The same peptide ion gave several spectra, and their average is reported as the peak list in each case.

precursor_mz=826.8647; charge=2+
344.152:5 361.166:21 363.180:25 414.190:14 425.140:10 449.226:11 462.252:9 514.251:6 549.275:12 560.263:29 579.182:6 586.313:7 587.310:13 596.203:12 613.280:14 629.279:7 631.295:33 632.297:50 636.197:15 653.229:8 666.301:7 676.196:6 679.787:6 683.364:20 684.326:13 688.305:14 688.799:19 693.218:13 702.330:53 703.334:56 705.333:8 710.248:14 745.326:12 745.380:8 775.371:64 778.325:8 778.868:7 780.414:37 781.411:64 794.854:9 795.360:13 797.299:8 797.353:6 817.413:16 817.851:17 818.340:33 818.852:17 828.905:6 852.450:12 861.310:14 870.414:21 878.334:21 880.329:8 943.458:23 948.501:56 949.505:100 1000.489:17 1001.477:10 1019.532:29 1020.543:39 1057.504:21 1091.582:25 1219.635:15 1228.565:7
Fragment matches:
363.180,y3
462.252,y4
549.275,y5
775.371,y7
943.458,y9
1000.489,y10
1057.504,y11
1228.565,y13
688.305,y14 2+
745.326,y15 2+
425.140,b3
596.203,b5
653.229,b6
710.248,b7
878.334,b9
679.787,y14-NH3 2+
579.182,b5-NH3
636.197,b6-NH3
693.218,b7-NH3
861.310,b9-NH3
794.854,prec-CH4SO 2+
817.851,prec-H2O 2+
818.340,prec-NH3 2+
514.251,int PESVT
629.279,int PESVTD
688.799,y14 2+ isotope
795.360,prec-CH4SO 2+ isotope
818.852,prec-NH3 2+ isotope
1001.477,y10 isotope
Suggested sequence: YNM[Oxidation]GNGGPAPESVTDK [confident, 99%]
PTMs: oxidation on M3 | Chemical formula: C68H105N19O27S | Theoretical neutral mass: 1651.7148 Da | Backbone bonds with an ion: 10 of 15

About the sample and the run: This sample is of Zea mays origin. MS/MS fragmentation: CID.